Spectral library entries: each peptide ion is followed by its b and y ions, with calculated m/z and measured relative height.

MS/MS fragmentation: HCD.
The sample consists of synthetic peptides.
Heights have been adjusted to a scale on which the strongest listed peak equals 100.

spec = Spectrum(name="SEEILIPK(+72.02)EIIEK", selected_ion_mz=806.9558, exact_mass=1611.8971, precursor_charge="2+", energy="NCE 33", peakList={147.113: (5, "y1"), 217.082: (45, "b2"), 276.155: (4, "y2"), 346.124: (69, "b3"), 389.239: (5, "y3"), 459.209: (37, "b4"), 464.771: (8, "y7(2+)"), 502.324: (8, "y4"), 572.293: (13, "b5"), 631.366: (5, "y5"), 782.429: (8, "b7"), 831.482: (3, "y6"), 928.535: (100, "y7"), 1041.619: (27, "y8"), 1154.703: (20, "y9")})

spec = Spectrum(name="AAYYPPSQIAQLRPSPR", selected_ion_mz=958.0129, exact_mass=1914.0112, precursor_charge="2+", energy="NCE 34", peakList={143.081: (4, "b2"), 175.119: (34, "y1"), 306.145: (58, "b3"), 359.204: (7, "y3"), 456.257: (32, "y4"), 723.912: (100, "y13(2+)"), 805.444: (14, "y14(2+)"), 886.976: (11, "y15(2+)"), 1349.765: (14, "y12"), 1446.818: (42, "y13"), 1459.769: (13, "b13")})

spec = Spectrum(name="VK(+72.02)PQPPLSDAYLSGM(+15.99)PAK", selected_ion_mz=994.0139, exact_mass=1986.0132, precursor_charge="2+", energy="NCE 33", peakList={147.113: (5, "y1"), 218.150: (1, "y2"), 300.192: (37, "b2"), 315.203: (19, "y3"), 397.245: (5, "b3"), 462.238: (1, "y4"), 519.260: (3, "y5"), 525.303: (2, "b4"), 606.292: (6, "y6"), 622.356: (1, "b5"), 683.340: (6, "y13(2+)"), 719.376: (4, "y7"), 731.866: (100, "y14(2+)"), 836.916: (2, "b15(2+)"), 844.422: (2, "y16(2+)"), 882.439: (3, "y8"), 944.480: (2, "y17(2+)"), 953.476: (7, "y9"), 1068.503: (3, "y10"), 1155.535: (6, "y11"), 1268.619: (3, "y12"), 1365.672: (9, "y13"), 1381.736: (2, "b12"), 1462.725: (36, "y14"), 1687.836: (8, "y16")})

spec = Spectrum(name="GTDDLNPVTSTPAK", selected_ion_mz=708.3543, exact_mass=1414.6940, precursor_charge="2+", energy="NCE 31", peakList={147.113: (24, "y1"), 159.076: (12, "b2"), 218.150: (4, "y2"), 274.103: (3, "b3"), 315.203: (39, "y3"), 352.203: (1, "y7(2+)"), 389.130: (23, "b4"), 400.729: (2, "y8(2+)"), 416.250: (16, "y4"), 502.214: (8, "b5"), 503.282: (10, "y5"), 514.293: (1, "y10(2+)"), 604.330: (15, "y6"), 616.257: (4, "b6"), 629.320: (4, "y12(2+)"), 703.398: (5, "y7"), 713.310: (1, "b7"), 800.451: (100, "y8"), 914.494: (31, "y9"), 1000.458: (1, "b10"), 1027.578: (8, "y10"), 1101.506: (1, "b11"), 1142.605: (5, "y11"), 1257.632: (5, "y12")})

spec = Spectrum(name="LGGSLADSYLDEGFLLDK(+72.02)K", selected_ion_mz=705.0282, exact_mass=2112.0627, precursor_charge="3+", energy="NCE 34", peakList={147.113: (24, "y1"), 171.113: (14, "b2"), 228.134: (8, "b3"), 315.166: (11, "b4"), 347.229: (100, "y2"), 462.256: (65, "y3"), 499.287: (6, "b6"), 575.340: (76, "y4"), 614.314: (7, "b7"), 688.424: (67, "y5"), 701.346: (5, "b8"), 835.492: (14, "y6"), 864.410: (14, "b9"), 892.514: (32, "y7"), 1021.556: (16, "y8"), 1092.521: (10, "b11"), 1136.583: (32, "y9"), 1221.563: (6, "b12"), 1249.667: (8, "y10"), 1278.585: (9, "b13")})